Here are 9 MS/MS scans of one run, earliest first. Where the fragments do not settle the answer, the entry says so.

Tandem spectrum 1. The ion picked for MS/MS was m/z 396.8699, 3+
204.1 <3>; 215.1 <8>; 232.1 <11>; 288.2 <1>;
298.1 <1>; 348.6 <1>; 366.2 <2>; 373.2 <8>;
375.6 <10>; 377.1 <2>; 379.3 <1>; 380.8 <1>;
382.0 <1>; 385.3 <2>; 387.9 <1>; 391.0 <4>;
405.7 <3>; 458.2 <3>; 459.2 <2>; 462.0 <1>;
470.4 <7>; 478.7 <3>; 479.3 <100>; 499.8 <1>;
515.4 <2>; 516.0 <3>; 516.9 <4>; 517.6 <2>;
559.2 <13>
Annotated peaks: none made
Leading candidate: not identified
Precursor neutral mass: 1187.588 Da

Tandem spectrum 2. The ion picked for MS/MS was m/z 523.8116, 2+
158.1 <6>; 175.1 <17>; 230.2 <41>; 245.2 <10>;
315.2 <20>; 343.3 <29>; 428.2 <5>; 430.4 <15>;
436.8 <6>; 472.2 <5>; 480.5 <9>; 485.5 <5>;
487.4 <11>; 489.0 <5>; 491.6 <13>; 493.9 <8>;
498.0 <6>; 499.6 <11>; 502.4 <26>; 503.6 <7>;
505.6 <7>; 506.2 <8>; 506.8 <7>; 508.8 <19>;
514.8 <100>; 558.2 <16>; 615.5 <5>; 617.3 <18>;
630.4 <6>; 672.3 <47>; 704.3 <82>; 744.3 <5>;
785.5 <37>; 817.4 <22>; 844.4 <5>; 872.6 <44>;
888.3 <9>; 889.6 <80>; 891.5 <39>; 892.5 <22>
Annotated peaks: 175.1: y1 +R | 617.3: y6 | 704.3: y7 +S | 343.3: b1 +(+229.16)-L | 430.4: b2 +S | 487.4: b3 +G | 872.6: b7 | 158.1: y1-NH3 | 315.2: a1 | 514.8: prec-H2O 2+
Leading candidate: (+229.16)-LSGSGLQR
Posterior probability: 75%
Not ruled out: other (confidence 25%)
Precursor neutral mass: 1045.609 Da

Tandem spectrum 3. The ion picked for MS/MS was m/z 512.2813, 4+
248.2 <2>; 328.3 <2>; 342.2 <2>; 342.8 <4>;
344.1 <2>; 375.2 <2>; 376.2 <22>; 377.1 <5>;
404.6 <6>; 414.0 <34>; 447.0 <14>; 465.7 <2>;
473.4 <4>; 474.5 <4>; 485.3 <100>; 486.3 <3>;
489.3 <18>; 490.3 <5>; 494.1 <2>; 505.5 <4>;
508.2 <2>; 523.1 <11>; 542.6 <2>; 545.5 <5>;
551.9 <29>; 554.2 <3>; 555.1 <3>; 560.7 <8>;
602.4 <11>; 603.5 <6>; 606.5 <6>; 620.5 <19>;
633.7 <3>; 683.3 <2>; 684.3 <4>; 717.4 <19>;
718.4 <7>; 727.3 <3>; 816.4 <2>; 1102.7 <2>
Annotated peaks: none made
Leading candidate: unidentified
Precursor neutral mass: 2045.096 Da

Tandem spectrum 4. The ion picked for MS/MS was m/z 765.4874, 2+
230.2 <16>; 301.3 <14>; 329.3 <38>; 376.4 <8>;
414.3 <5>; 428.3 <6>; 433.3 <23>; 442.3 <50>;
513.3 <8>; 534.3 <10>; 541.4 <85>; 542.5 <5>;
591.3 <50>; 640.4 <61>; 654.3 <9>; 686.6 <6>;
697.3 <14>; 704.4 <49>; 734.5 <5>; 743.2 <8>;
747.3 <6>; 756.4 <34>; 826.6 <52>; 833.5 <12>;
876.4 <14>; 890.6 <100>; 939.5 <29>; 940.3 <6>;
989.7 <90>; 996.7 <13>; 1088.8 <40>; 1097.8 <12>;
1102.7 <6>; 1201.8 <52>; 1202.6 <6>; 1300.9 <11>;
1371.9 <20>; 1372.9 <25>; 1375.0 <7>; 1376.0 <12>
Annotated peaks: 376.4: y1 +K(+229.16) | 433.3: y2 +G | 534.3: y3 +T | 591.3: y4 +G | 704.4: y5 +L | 833.5: y6 +E | 890.6: y7 +G | 989.7: y8 +V | 1088.8: y9 +V | 1201.8: y10 +L | 329.3: b1 +(+229.16)-V | 442.3: b2 +L | 541.4: b3 +V | 640.4: b4 +V | 697.3: b5 +G | 826.6: b6 +E | 939.5: b7 +L | 996.7: b8 +G | 1097.8: b9 +T | 686.6: y5-H2O | 301.3: a1 | 414.3: a2 | 513.3: a3 | 756.4: prec-H2O 2+ | 542.5: b3 M+1 | 940.3: b7 M+1 | 1202.6: y10 M+1
Leading candidate: (+229.16)-VLVVGELGTGK(+229.16)
Posterior probability: 99%
Not ruled out: none found
Molecular formula: C64[13C]8H126N14[15N]2O19; Monoisotopic mass: 1528.9594 Da; Explained intensity: 86%; Bonds covered: 10 of 10; Taxon: Paratrimastix pyriformis; Precursor neutral mass: 1528.960 Da

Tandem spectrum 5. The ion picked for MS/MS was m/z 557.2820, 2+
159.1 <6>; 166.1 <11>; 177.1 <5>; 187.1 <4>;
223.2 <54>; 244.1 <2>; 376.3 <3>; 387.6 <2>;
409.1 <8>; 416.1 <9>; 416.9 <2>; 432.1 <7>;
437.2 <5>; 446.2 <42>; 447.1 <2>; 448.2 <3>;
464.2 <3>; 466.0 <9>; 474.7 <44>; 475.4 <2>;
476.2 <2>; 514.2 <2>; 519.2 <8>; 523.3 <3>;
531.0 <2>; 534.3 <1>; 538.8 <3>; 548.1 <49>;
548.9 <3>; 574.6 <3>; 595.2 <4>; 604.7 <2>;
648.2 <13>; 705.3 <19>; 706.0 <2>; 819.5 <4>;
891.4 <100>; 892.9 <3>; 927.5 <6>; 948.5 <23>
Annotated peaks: 466.0: y4 | 595.2: y5 +E | 448.2: b2 +(+229.16)-AM(+15.99) | 519.2: b3 +A | 648.2: b4 +E | 548.1: prec-H2O 2+
Leading candidate: (+229.16)-AM(+15.99)AEAYGR
Posterior probability: 30%
Not ruled out: other (confidence 70%)
Precursor neutral mass: 1112.549 Da

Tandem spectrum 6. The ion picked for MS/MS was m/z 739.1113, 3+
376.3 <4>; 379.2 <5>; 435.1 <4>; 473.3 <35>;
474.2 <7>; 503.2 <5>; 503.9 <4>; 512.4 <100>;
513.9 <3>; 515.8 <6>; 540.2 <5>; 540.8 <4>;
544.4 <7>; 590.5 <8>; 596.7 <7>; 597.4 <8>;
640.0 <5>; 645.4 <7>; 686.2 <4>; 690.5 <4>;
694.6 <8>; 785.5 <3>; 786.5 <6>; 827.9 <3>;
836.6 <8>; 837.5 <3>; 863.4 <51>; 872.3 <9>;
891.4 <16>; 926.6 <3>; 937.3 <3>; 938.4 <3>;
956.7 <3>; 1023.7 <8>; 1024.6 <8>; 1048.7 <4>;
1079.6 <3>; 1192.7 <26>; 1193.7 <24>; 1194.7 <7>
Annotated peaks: 376.3: y1 +K(+229.16) | 473.3: y2 +P | 544.4: y3 +A | 926.6: y7 | 1023.7: y8 +P | 512.4: y8 2+ | 1079.6: b7 | 1192.7: b8 +L | 836.6: b13 2+ | 872.3: b14 2+ +A | 785.5: b5-H2O | 863.4: b14-H2O 2+ | 474.2: y2 M+1 | 1193.7: b8 M+1
Leading candidate: (+229.16)-SFLEPYLLPPALTAPK(+229.16)
Posterior probability: 90%
Not ruled out: none found
Molecular formula: C102[13C]8H173N19[15N]2O26; Monoisotopic mass: 2214.3070 Da; Explained intensity: 67%; Bonds covered: 6 of 15; Taxon: Paratrimastix pyriformis; Precursor neutral mass: 2214.312 Da

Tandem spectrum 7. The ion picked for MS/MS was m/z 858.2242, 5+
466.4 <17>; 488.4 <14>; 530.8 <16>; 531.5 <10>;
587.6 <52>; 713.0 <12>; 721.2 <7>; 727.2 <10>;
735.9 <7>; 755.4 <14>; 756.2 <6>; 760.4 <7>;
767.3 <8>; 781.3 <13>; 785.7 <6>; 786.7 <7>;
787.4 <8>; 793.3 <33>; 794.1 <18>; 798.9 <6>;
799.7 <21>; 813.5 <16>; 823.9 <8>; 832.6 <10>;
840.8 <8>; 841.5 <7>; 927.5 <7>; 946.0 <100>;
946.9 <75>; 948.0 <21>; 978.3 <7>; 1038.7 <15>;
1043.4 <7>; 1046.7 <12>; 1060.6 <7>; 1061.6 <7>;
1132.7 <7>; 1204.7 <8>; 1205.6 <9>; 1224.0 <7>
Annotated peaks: none made
Leading candidate: unassigned
Precursor neutral mass: 4286.085 Da

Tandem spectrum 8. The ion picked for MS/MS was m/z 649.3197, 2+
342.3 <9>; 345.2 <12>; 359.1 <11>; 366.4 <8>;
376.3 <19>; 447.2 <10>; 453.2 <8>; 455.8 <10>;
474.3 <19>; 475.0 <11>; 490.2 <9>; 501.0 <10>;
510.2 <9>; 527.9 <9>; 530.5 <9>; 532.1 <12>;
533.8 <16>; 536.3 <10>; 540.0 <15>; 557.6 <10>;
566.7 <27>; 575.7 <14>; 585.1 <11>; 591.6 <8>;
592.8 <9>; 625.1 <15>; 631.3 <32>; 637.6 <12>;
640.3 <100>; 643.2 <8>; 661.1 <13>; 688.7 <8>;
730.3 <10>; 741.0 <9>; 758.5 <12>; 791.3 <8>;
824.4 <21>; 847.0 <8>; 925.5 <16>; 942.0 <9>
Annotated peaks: none made
Leading candidate: no confident match
Precursor neutral mass: 1296.625 Da

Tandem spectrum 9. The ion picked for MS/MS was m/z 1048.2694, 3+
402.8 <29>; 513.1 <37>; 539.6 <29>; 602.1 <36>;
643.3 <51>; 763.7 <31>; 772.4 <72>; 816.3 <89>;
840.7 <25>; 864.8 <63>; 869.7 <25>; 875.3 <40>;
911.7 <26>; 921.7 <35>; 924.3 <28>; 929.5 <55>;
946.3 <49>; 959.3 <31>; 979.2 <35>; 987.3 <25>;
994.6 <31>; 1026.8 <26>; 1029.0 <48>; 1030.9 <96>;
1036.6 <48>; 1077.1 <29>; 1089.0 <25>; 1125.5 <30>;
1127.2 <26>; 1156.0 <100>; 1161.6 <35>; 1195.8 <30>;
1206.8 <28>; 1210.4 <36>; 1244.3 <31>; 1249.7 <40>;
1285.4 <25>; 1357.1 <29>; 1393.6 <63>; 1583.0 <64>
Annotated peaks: none made
Leading candidate: none found
Precursor neutral mass: 3141.786 Da

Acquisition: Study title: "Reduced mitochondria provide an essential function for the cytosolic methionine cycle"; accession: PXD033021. Organism of origin: Paratrimastix pyriformis. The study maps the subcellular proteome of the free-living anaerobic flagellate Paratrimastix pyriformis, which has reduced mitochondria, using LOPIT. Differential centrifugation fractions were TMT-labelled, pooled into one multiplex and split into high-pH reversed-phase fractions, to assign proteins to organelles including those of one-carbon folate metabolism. Sample conditions: material: cells; tmt channels: differential centrifugation subcellular fractions (LOPIT). Digest: trypsin. Instrument: Orbitrap Fusion; fragmentation: CID. Expect fragment mass errors of up to 0.5 m/z.